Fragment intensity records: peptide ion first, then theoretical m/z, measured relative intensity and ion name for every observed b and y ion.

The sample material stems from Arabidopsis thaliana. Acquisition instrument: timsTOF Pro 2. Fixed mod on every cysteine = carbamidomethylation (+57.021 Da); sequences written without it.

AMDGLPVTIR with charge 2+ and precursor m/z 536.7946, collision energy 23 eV
585.372 = 100 "y5",
698.456 = 81 "y6",
870.504 = 54 "y8",
755.477 = 53 "y7",
488.319 = 46 "y4",
488.217 = 39 "b5",
389.251 = 35 "y3"

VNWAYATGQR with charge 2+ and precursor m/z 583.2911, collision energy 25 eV
952.464 = 100 "y8",
634.298 = 74 "b5",
461.247 = 58 "y4",
400.198 = 56 "b3",
695.347 = 53 "y6",
532.284 = 49 "y5",
360.199 = 46 "y3",
471.235 = 40 "b4",
766.384 = 31 "y7",
991.463 = 29 "b9"

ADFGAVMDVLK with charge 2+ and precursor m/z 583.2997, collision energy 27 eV
474.292 = 100 "y4",
775.438 = 80 "y7",
605.333 = 76 "y5",
832.460 = 65 "y8",
704.401 = 59 "y6",
979.528 = 36 "y9",
807.334 = 27 "b8"

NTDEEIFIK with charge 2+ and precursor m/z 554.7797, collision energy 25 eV
260.197 = 100 "y2",
407.265 = 100 "y3",
893.461 = 79 "y7",
778.435 = 73 "y6",
994.509 = 67 "y8",
520.349 = 66 "y4",
649.392 = 60 "y5",
962.447 = 59 "b8",
702.294 = 52 "b6",
589.210 = 51 "b5"

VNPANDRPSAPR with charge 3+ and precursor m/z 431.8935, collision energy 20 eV
540.781 = 100 "y10^2",
597.802 = 95 "y11^2",
456.736 = 95 "y8^2",
492.254 = 66 "y9^2",
527.294 = 36 "y5"

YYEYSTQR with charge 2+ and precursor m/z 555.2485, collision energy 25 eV
783.363 = 100 "y6",
456.177 = 61 "b3",
327.134 = 56 "b2",
946.427 = 54 "y7",
303.178 = 46 "y2",
654.321 = 36 "y5",
706.272 = 32 "b5",
491.257 = 32 "y4",
619.240 = 21 "b4"

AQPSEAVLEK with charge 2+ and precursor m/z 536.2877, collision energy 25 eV
872.472 = 100 "y8",
389.239 = 42 "y3",
488.308 = 38 "y4",
775.420 = 35 "y7",
559.345 = 30 "y5",
688.388 = 17 "y6"

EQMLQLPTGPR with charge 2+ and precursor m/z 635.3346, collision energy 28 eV
527.294 = 100 "y5",
768.436 = 44 "y7",
430.241 = 40 "y4",
258.108 = 22 "b2",
1012.561 = 21 "y9",
640.378 = 18 "y6",
881.520 = 4 "y8"

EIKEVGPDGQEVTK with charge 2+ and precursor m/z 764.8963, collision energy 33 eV
476.271 = 100 "y4",
599.340 = 93 "b5",
1158.564 = 73 "y11",
1029.521 = 68 "y10",
661.352 = 45 "y6",
873.431 = 41 "y8",
930.453 = 41 "y9"

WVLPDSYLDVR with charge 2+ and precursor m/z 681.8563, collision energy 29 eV
274.187 = 100 "y2",
1077.557 = 82 "y9",
964.473 = 76 "y8",
286.155 = 68 "b2",
399.239 = 62 "b3",
752.394 = 54 "y6",
502.298 = 44 "y4",
1089.525 = 19 "b9"

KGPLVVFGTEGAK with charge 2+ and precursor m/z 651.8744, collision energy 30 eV
741.466 = 100 "b7",
594.397 = 98 "b6",
1028.578 = 64 "b10",
1174.647 = 62 "y12",
396.261 = 59 "b4",
709.352 = 58 "y7",
907.488 = 54 "y9",
899.535 = 53 "b9",
808.420 = 42 "y8",
404.214 = 40 "y4",
1020.572 = 40 "y10",
1085.599 = 39 "b11",
562.283 = 35 "y6",
1117.625 = 31 "y11",
1156.636 = 20 "b12"

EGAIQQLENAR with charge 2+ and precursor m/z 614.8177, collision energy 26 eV
489.242 = 100 "y4",
258.108 = 97 "b3",
730.384 = 73 "y6",
602.326 = 70 "y5",
360.199 = 57 "y3",
740.394 = 57 "b7",
858.443 = 47 "y7",
499.251 = 38 "b5",
371.193 = 28 "b4",
971.527 = 12 "y8"

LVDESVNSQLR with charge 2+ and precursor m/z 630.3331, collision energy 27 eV
617.337 = 100 "y5",
1047.506 = 78 "y9",
328.187 = 67 "b3",
643.330 = 61 "b6",
503.294 = 56 "y4",
716.405 = 56 "y6",
544.261 = 50 "b5",
803.437 = 42 "y7",
972.463 = 24 "b9",
457.229 = 23 "b4",
932.480 = 21 "y8"